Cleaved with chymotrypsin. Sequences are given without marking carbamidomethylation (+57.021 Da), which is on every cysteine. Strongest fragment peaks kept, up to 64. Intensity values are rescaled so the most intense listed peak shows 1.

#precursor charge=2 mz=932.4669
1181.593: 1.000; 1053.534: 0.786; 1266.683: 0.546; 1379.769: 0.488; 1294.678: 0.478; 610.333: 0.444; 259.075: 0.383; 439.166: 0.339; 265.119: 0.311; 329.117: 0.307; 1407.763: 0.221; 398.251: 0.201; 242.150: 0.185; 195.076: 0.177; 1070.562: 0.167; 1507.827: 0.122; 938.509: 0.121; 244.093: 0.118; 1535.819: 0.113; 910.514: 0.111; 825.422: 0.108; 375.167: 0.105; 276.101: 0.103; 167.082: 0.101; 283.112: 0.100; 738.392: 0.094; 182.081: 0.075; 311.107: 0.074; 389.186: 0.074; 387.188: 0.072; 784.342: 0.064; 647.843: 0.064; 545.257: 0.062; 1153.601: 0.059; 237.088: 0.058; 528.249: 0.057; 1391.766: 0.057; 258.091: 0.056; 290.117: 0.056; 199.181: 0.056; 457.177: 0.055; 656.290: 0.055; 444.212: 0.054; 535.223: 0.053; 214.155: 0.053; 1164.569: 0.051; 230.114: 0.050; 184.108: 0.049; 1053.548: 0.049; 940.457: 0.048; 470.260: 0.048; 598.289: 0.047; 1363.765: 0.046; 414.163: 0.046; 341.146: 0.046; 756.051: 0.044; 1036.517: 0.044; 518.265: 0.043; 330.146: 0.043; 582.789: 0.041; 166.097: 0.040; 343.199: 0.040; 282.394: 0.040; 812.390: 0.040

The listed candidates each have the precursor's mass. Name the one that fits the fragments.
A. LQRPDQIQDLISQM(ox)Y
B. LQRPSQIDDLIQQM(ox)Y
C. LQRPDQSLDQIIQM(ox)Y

C, that is, LQRPDQSLDQIIQM(ox)Y.

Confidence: 0.99
Fragment annotation: y(1) = 182.081, y(2) = 329.117, y(3) = 457.177, b(2) = 242.150, b(3) = 398.251, b(5) = 610.333, b(6) = 738.392, b(7) = 825.422, b(8) = 938.509, b(9) = 1053.534, b(10) = 1181.593, b(11) = 1294.678, b(11) 2+ = 647.843, b(12) = 1407.763, b(13) = 1535.819, y(2)-CH4SO = 265.119, y(2)-H2O = 311.107, y(3)-H2O = 439.166, b(9)-NH3 = 1036.517, b(9)-H2O 2+ = 518.265, b(10)-NH3 = 1164.569, b(10)-NH3 2+ = 582.789, a(2) = 214.155, a(8) = 910.514, a(10) = 1153.601, a(11) = 1266.683, a(12) = 1379.769, a(13) = 1507.827, int DQ = 244.093, int QM(ox) = 276.101, int PDQ = 341.146, int IQM(ox) = 389.186, int DQSL = 444.212, int LDQI = 470.260, int PDQSLD = 656.290